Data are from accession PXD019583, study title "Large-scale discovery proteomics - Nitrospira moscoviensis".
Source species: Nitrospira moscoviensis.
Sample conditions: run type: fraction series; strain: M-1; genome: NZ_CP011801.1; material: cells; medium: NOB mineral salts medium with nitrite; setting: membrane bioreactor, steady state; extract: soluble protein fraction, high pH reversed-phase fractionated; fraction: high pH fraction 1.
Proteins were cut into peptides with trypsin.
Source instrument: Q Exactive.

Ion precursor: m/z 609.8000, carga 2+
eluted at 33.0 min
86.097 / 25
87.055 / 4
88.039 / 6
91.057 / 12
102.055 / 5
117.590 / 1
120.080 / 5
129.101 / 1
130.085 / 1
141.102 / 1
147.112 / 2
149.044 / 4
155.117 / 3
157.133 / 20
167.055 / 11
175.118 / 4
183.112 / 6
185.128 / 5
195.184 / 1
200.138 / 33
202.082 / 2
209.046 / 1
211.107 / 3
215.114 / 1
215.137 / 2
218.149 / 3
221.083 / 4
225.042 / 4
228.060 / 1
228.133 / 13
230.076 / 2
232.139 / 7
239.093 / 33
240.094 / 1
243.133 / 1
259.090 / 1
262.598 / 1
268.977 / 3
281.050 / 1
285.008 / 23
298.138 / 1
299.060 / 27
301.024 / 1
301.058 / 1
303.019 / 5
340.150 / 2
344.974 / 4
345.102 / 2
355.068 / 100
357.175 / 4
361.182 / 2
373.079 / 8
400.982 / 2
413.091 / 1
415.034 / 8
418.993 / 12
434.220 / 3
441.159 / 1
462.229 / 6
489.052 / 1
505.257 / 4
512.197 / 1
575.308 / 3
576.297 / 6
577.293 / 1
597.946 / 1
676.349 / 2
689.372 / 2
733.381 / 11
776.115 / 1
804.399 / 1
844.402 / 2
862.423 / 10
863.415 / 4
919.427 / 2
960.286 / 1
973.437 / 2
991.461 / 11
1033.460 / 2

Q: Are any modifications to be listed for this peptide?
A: No.

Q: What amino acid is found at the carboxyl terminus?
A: Arginine, R.

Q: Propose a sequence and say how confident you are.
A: NLEEGTITEGR [0.99]

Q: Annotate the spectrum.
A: imm. L/I = 86.10; a1 = 87.06; imm. E = 102.06; y1 = 175.12; a2 = 200.14; b2-NH3 = 211.11; y2-NH3 = 215.11; b2 = 228.13; y2 = 232.14; b3-NH3 = 340.15; b3 = 357.18; y3 = 361.18; y4 = 462.23; y5 = 575.31; y7 = 733.38; y8-H2O = 844.40; y8 = 862.42; y9 = 991.46

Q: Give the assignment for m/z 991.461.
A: It is y9 at m/z 991.461: the last 9 residues (EEGTITEGR), charge 1+.